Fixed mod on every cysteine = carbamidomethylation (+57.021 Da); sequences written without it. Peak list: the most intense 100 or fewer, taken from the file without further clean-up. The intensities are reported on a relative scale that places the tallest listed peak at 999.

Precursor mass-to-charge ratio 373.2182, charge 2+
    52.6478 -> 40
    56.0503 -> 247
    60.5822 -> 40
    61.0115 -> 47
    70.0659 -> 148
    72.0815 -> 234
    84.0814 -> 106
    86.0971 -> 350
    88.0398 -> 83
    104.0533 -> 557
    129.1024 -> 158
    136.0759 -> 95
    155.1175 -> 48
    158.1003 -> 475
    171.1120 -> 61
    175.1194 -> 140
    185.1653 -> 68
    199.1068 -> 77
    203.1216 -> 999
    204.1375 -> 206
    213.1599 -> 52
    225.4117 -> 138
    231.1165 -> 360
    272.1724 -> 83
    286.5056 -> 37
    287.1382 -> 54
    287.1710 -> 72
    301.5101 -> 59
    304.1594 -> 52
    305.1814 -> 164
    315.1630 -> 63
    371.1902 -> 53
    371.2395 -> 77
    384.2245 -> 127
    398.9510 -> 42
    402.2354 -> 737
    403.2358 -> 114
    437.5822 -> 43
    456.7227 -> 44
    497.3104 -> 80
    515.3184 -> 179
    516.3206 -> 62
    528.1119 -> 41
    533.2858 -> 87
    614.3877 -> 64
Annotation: 203.1216 [a2]; 402.2354 [y4]; 104.0533 [M immonium]; 231.1165 [b2]; 86.0971 [L/I immonium]; 72.0815 [V immonium]; 204.1375 [y2]; 515.3184 [y5]; 305.1814 [y3]; 129.1024 [y1-H2O]; 70.0659 [P immonium]; 384.2245 [y4-H2O]; 403.2358 [y4 isotope]; 84.0814 [K-NH3 immonium]; 497.3104 [y5-H2O]; 199.1068 [int. PT]; 287.1710 [y3-H2O]; 185.1653 [int. VL-CO]; 614.3877 [y6]; 516.3206 [y5 isotope]; 171.1120 [int. PT-CO]; 213.1599 [int. VL]
Candidate: MVLPTGK
Match confidence: very strong
PTMs: none
Intensity explained: 70%
Precursor neutral mass: 744.422 Da

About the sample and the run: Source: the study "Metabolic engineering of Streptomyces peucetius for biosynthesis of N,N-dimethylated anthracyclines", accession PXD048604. The biological source of the sample is Streptomyces peucetius subsp. caesius. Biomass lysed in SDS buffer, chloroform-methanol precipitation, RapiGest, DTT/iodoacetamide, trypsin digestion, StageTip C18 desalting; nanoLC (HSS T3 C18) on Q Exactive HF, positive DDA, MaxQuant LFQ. Protease: trypsin. Instrument: Q Exactive HF, HCD.